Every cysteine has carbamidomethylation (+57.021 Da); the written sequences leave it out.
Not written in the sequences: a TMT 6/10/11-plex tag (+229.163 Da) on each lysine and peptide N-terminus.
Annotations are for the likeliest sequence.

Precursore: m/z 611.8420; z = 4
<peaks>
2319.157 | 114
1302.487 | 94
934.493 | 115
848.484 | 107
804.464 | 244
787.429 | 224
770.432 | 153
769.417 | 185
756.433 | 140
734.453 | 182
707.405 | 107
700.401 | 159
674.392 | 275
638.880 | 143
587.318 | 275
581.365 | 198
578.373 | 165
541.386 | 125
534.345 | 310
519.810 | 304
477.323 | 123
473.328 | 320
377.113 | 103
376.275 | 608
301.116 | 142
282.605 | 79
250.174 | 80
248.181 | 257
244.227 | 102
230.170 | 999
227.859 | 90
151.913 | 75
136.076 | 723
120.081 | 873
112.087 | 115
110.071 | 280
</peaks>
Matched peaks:
imm(F) 120.081
imm(Y) 136.076
cleaved tag 230.170
y1 376.275
y2 477.323
y3 578.373
y6 2+ 581.365
b3 587.318
y7 2+ 638.880
y8 2+ 674.392
b4 700.401
y4 707.405
b5-H2O 769.417
b5 787.429
y5 804.464
b6 934.493
Sequence: NWGLSFYADKPETTK (very strong)
Monoisotopic mass: 2443.3356 Da
Precursor mass error: +1.3 ppm
Bond coverage: 12 of 14
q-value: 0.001
Organism: Homo sapiens
Measured neutral mass: 2443.339 Da

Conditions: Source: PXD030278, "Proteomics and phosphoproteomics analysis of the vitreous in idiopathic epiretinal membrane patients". The biological source of the sample is Homo sapiens. Conditions of this sample: material: vitreous humor. Cleavage enzyme: trypsin. Note that the data were acquired on Orbitrap Exploris 480 with HCD fragmentation.